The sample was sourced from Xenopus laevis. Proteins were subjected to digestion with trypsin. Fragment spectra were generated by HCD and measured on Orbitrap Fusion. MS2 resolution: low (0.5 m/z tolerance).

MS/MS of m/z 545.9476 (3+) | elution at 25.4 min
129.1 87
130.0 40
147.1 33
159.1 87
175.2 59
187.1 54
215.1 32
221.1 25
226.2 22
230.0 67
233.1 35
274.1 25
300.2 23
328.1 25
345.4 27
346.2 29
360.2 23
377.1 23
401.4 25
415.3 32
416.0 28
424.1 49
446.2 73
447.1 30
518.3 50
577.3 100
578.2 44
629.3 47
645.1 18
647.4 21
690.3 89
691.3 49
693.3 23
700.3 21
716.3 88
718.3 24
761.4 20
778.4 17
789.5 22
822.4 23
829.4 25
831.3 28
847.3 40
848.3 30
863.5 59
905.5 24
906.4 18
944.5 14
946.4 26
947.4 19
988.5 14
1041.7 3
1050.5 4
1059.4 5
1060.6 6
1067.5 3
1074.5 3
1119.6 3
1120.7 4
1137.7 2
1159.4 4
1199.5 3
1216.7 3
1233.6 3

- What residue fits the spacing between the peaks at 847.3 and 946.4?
  Taking the difference yields 99.1, in agreement with valine (V), residue mass 99.1.

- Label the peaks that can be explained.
  y1+ at 175.2, y3-NH3+ at 328.1, y6++ at 346.2, b7-H2O++ at 415.3, b7++ at 424.1, y4+ at 446.2, y4+ M+1 at 447.1, y5+ at 577.3, y5+ M+1 at 578.2, y11++ at 629.3, y6+ at 690.3, y6+ M+1 at 691.3, b6-H2O+ at 700.3, b6+ at 718.3, y7+ at 789.5, b7-H2O+ at 829.4, b7+ at 847.3, b8+ at 946.4, b8+ M+1 at 947.4, b9+ at 1059.4, y10+ at 1119.6

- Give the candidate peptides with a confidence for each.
  EHIHSNEVIMTIGR
Reliability: 99%

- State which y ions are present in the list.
  y1, y4, y5, y6, y7, y10 and y11.

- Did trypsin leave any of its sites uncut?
  None were missed.